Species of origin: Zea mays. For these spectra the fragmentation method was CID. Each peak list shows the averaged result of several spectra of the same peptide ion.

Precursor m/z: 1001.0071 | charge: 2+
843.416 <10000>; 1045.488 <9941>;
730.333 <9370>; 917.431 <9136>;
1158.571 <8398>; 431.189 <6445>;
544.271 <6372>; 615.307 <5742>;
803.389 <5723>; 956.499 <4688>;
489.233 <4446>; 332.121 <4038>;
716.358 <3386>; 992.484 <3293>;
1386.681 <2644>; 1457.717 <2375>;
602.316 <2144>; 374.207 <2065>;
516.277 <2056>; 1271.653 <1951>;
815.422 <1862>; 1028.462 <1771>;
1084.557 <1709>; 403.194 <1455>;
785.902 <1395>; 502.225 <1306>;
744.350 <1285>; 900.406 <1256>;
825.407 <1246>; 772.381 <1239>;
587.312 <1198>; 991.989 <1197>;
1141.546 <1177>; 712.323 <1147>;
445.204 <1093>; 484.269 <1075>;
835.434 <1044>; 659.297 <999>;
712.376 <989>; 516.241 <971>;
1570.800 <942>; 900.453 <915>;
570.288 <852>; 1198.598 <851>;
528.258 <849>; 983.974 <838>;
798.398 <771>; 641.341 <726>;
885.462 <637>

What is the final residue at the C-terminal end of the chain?
It is arginine (R).

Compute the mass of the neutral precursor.
First m/z − 1.00728, then × 2: 2000.000 Da.

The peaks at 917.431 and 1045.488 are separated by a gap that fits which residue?
The peaks are 128.057 apart, matching glutamine (Q) with residue mass 128.059.

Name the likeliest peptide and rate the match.
AMEVLADILQNSNLDQAR
Estimated probability: 0.99
Close rivals: nothing close

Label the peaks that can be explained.
- 843.416: b8
- 1045.488: y9
- 730.333: b7
- 917.431: y8
- 1158.571: y10
- 431.189: b4
- 544.271: b5
- 615.307: b6
- 803.389: y7
- 956.499: b9
- 489.233: y4
- 332.121: b3
- 716.358: y6
- 992.484: precursor-NH3++
- 1386.681: y12
- 1457.717: y13
- 602.316: y5
- 374.207: y3
- 516.277: a5
- 1271.653: y11
- 815.422: a8
- 1028.462: y9-NH3
- 1084.557: b10
- 403.194: a4
- 785.902: y14++
- 900.406: y8-NH3
- 825.407: b8-H2O
- 587.312: a6
- 991.989: precursor-H2O++
- 1141.546: y10-NH3
- 712.323: b7-H2O
- 835.434: y15++
- 1570.800: y14
- 1198.598: b11

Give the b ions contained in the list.
b3, b4, b5, b6, b7, b8, b9, b10 and b11.

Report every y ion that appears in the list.
y3, y4, y5, y6, y7, y8, y9, y10, y11, y12, y13, y14 and y15.

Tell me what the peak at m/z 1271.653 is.
It is y11 at m/z 1271.653: the last 11 residues (ILQNSNLDQAR), charge 1+.